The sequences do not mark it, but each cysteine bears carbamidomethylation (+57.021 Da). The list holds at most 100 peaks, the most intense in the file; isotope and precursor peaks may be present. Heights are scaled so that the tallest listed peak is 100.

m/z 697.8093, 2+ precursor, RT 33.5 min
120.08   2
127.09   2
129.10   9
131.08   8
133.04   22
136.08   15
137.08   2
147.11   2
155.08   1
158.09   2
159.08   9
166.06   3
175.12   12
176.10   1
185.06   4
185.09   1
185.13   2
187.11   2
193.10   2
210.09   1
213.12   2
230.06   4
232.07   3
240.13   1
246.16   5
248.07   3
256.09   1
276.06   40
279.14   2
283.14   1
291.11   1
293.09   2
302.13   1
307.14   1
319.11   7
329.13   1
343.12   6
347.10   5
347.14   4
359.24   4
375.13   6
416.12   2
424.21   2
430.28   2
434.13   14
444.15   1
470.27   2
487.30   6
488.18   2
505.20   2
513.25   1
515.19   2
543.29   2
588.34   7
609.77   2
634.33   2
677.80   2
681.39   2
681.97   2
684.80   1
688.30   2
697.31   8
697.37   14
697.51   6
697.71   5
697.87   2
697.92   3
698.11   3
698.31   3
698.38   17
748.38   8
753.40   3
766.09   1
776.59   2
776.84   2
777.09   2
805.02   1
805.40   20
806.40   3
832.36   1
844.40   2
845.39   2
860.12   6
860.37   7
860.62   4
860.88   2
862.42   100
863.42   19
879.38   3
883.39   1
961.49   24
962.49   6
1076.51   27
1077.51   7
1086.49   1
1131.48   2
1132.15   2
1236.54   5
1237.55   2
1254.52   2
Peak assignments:
175.12 y1+ +R
246.16 y2+ +A
359.24 y3+ +L
430.28 y4+ +A
487.30 y5+ +G
588.34 y6+ +T
748.38 y7+ +C
805.40 y8+ +G
862.42 y9+ +G
961.49 y10+ +V
1076.51 y11+ +D
1236.54 y12+ +C
159.08 b2+ +SA
319.11 b3+ +C
434.13 b4+ +D
158.09 y1-NH3+
470.27 y5-NH3+
844.40 y9-H2O+
845.39 y9-NH3+
609.77 y12-H2O++
416.12 b4-H2O+
515.19 b5-H2O+
131.08 a2+
291.11 a3+
185.13 int AL
232.07 int AC
248.07 int CD-CO
276.06 int CD
347.10 int ACD
375.13 int CDV
133.04 immonium C(cam)
806.40 y8+ isotope
863.42 y9+ isotope
962.49 y10+ isotope
1077.51 y11+ isotope
1237.55 y12+ isotope
Ranked matches:
- SACDVGGCTGALAR [almost certain, 99%]
PTMs: only the fixed ones | Formula: C53H91N19O21S2 | Monoisotopic mass: 1393.6078 Da | Precursor mass error: -2.7 ppm | Explained intensity: 66% | Protein match: Probable bifunctional dTTP/UTP pyrophosphatase/methyltransferase protein (ASMTL, O95671) | Species: Homo sapiens | Precursor neutral mass: 1393.604 Da | Order not shown by the fragments: S1-A2

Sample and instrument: organism=Homo sapiens. MS2 fragmentation method: HCD.